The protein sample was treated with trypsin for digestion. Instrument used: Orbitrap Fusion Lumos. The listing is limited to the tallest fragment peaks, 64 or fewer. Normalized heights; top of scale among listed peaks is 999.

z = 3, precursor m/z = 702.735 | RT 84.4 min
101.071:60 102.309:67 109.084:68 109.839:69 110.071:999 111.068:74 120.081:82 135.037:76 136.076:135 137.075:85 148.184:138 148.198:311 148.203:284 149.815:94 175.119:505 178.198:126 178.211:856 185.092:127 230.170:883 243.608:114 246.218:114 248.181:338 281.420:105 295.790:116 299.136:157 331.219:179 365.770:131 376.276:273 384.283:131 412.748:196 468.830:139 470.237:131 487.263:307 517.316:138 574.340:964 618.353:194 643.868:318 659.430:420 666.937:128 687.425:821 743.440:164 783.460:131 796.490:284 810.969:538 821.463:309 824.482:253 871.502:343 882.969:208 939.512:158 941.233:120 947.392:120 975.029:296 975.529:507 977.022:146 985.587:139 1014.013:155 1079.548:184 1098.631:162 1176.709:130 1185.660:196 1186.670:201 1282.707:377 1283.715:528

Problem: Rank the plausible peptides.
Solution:
1) [TMT6plex]-TVSGIHPSNIQNLEVLR (very high, 99%)

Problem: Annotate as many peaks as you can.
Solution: 101.07 = imm. Q; 110.07 = imm. H; 175.12 = y1; 230.17 = tag ion; 299.14 = int(PSN); 331.22 = b1; 412.75 = b6^2; 470.24 = int(NIQN); 517.32 = b3; 574.34 = b4; 618.35 = b10^2; 659.43 = a5; 687.43 = b5; 743.44 = y6; 796.49 = a6; 824.48 = b6; 871.50 = y7; 1098.63 = y9; 1185.66 = y10; 1186.67 = y10+i; 1282.71 = y11; 1283.72 = y11+i

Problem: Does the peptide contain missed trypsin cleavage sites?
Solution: No missed cleavages.

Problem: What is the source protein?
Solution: C-X-C motif chemokine (PPBP, A0ABI7X6W7), residues 55 to 71.

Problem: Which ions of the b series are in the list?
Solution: b1, b3, b4, b5, b6 and b10.